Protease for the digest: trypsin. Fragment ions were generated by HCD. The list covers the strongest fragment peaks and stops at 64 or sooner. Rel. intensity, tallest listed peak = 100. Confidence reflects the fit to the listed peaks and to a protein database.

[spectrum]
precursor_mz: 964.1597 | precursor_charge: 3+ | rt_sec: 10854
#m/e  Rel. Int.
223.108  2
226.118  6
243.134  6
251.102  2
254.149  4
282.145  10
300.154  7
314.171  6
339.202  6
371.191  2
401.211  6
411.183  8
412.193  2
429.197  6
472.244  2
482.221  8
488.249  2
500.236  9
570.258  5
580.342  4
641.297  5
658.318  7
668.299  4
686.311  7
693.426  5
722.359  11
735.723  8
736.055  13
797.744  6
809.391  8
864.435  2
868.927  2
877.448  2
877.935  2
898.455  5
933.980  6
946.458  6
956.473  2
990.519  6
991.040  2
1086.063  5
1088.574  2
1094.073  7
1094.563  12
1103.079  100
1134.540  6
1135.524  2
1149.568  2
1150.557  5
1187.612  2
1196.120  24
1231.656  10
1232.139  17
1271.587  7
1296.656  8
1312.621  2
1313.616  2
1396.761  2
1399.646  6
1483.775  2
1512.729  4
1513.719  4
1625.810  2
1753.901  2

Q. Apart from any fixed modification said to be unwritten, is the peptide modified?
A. No, none.

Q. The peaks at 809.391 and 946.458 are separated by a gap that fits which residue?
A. The gap amounts to 137.067; the matching residue is histidine (H) at residue mass 137.059.

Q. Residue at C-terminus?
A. Residue: arginine (R).

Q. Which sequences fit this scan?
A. EGLEAWPQLLQLLQHSTHSPHSPER
ID confidence: 99%

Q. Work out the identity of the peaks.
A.
- 1103.08: y19++
- 1196.12: y20++
- 1094.56: y19-NH3++
- 722.36: y6+
- 282.15: b3-H2O+
- 1231.66: y21++
- 500.24: b5+
- 482.22: b5-H2O+
- 411.18: b4-H2O+
- 809.39: y7+
- 1094.07: y19-H2O++
- 686.31: b6+
- 300.15: b3+
- 658.32: a6+
- 1271.59: y11+
- 339.20: int PQL
- 226.12: int PQ
- 933.98: y16++
- 946.46: y8+
- 401.21: y3+
- 429.20: b4+
- 990.52: y17++
- 243.13: int LE
- 1399.65: y12+
- 314.17: int LEA
- 1134.54: y10+
- 693.43: int PQLLQL
- 668.30: b6-H2O+
- 1512.73: y13+
- 580.34: int PQLLQ
- 1187.61: y20-NH3++
- 488.25: y4+
- 868.93: y15-NH3++
- 1625.81: y14+
- 472.24: a5+
- 371.19: int GLEA
- 877.45: y15++
- 1753.90: y15+

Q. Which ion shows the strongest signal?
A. m/z 1103.079: y19++, the last 19 residues (PQLLQLLQHSTHSPHSPER), charge 2+.

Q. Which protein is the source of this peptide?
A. Importin-4 (IPO4, Q8TEX9), residues 111 to 135.

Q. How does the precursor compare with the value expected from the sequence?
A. The m/z should be 964.1580 in theory, so the error is +1.8 ppm.

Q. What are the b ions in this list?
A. b3, b4, b5 and b6.